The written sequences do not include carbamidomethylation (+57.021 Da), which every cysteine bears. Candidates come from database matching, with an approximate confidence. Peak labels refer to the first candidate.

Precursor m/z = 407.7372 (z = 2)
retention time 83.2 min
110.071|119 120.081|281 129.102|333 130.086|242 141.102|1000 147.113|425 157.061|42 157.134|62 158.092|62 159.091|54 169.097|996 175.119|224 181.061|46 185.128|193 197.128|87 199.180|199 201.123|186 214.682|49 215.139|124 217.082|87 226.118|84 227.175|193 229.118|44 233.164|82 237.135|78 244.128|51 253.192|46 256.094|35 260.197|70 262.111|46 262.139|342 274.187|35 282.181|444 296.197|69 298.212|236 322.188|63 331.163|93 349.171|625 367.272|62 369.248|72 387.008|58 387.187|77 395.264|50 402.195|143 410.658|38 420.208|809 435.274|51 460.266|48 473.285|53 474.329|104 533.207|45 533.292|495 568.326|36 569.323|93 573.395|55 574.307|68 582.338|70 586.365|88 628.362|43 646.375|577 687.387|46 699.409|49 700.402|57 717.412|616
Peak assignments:
  141.102 a2
  169.097 b2
  420.208 y4
  349.171 y3
  717.412 y7
  646.375 y6
  533.292 y5
  282.181 b3
  147.113 y1
  262.139 y2
  129.102 y1-H2O
  130.086 y1-NH3
  298.212 int(ALI)
  199.180 int(LI-CO)
  185.128 int(AL)
  227.175 int(LI)
  402.195 y4-H2O
  331.163 y3-H2O
  387.187 int(IASD)
  369.248 int(ALIA)
  157.134 int(AL-CO)
  367.272 a4
  244.128 y2-H2O
  395.264 b4
  699.409 y7-H2O
  628.362 y6-H2O
Peptide: PALIASDK (prob. 0.99)
Chemical formula: C36H63N9O12; Theoretical neutral mass: 813.4596 Da; Matched intensity: 74%; Cleavage: one end was not made by the enzyme

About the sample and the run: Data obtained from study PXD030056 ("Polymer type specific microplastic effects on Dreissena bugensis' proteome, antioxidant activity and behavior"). In terms of species, the sample is from Dreissena rostriformis bugensis. Conditions of this sample: material: digestive gland. The peptides result from digestion with trypsin. Tandem mass spectra were obtained on Q Exactive HF-X.